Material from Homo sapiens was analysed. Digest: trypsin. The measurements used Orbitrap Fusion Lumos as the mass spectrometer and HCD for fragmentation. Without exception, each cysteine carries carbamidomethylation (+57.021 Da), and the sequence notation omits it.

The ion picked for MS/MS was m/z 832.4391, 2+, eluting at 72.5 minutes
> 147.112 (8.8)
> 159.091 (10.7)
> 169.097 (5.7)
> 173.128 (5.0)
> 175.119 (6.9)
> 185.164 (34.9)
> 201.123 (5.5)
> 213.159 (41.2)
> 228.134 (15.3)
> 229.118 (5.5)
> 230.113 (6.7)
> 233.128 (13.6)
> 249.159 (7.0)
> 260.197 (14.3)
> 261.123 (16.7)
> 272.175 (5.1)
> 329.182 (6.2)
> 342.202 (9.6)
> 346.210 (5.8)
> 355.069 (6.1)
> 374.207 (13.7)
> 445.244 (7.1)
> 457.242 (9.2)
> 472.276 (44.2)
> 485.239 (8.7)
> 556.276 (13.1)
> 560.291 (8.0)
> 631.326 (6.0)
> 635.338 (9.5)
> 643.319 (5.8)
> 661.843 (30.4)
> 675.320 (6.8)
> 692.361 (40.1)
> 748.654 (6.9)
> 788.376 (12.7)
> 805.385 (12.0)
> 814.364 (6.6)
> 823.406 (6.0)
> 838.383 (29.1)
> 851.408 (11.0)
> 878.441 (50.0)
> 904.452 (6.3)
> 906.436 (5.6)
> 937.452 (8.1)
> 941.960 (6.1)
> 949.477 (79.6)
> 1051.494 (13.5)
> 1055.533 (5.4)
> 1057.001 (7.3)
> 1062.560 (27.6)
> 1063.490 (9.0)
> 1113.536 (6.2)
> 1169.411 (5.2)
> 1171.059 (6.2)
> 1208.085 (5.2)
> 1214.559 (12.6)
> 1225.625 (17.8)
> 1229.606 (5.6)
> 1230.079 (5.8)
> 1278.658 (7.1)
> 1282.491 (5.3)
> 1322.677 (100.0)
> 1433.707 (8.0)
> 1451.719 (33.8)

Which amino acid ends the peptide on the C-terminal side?
Lysine, symbol K.

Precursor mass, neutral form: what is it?
Result 1662.864 Da; calc: (m/z − 1.00728) × 2.

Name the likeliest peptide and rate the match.
  IVEPYIAWGYPN[Deamidated]LK - 0.98

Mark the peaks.
1322.677 (y11) | 949.477 (y8) | 878.441 (y7) | 472.276 (y4) | 213.159 (b2) | 692.361 (y6) | 185.164 (a2) | 1451.719 (y12) | 661.843 (y11^2) | 1062.560 (y9) | 1225.625 (y10) | 261.123 (int. PY) | 260.197 (y2) | 374.207 (int. PYI) | 233.128 (int. PY-CO) | 159.091 (imm W) | 342.202 (b3) | 635.338 (y5) | 147.112 (y1) | 1433.707 (y12-H2O) | 445.244 (int. PYIA) | 631.326 (int. PYIAW) | 201.123 (int. VE-CO) | 229.118 (int. VE)

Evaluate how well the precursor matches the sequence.
That is an error of -1.3 ppm, since the calculated m/z is 832.4401.

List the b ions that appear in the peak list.
b2 and b3.

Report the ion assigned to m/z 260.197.
m/z 260.197 is labelled y2, which refers to the last 2 residues (LK), charge 1+.